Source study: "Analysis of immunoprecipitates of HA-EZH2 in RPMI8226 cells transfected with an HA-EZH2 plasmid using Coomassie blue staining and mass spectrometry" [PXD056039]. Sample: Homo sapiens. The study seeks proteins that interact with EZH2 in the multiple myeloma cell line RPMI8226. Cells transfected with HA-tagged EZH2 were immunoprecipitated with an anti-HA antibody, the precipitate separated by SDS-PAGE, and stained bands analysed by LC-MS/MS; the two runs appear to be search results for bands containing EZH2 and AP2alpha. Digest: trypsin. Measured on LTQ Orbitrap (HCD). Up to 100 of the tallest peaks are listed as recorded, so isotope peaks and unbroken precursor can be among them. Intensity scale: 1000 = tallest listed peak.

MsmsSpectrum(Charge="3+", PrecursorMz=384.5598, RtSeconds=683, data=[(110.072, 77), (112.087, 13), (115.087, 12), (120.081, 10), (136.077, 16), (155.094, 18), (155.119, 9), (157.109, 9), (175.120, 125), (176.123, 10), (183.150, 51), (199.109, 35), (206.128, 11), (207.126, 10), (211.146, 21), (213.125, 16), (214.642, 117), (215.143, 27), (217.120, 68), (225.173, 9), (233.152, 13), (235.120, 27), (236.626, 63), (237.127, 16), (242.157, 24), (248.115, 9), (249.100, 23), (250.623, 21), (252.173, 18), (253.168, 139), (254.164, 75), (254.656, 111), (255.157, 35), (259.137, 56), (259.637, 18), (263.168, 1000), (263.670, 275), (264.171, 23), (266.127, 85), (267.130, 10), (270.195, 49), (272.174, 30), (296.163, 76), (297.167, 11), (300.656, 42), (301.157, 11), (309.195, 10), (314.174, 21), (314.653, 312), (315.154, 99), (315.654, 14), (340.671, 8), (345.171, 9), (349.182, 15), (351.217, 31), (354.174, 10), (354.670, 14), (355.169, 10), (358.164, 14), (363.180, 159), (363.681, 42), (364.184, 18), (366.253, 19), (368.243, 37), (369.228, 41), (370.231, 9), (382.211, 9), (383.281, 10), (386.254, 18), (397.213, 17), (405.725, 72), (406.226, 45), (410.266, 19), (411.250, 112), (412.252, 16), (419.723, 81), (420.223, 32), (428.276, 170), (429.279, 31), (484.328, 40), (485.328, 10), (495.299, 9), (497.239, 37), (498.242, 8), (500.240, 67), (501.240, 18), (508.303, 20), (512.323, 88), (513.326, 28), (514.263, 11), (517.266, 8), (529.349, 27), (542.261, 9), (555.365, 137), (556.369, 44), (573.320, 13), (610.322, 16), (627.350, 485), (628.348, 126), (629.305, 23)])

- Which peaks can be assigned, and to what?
  112.087 = imm R-NH3, 157.109 = y1-H2O, 175.120 = y1, 176.123 = y1 isotope, 206.128 = y3-NH3²⁺, 214.642 = y3²⁺, 215.143 = y3²⁺ isotope, 253.168 = b2-NH3, 254.164 = internal PR, 254.656 = y4-NH3²⁺, 255.157 = y4-NH3²⁺ isotope, 263.168 = y4²⁺, 263.670 = y4²⁺ isotope, 264.171 = y4²⁺ 2nd isotope, 270.195 = b2, 351.217 = internal PPR, 358.164 = internal IED, 366.253 = b3-NH3, 410.266 = y3-H2O, 411.250 = y3-NH3, 412.252 = y3-NH3 isotope, 428.276 = y3, 429.279 = y3 isotope, 484.328 = a4, 485.328 = a4 isotope, 495.299 = b4-NH3, 508.303 = y4-NH3, 512.323 = b4, 513.326 = b4 isotope, 514.263 = internal RIED, 610.322 = b5-NH3, 627.350 = b5, 628.348 = b5 isotope

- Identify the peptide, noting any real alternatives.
  IRIEDPPRR (high, 99%)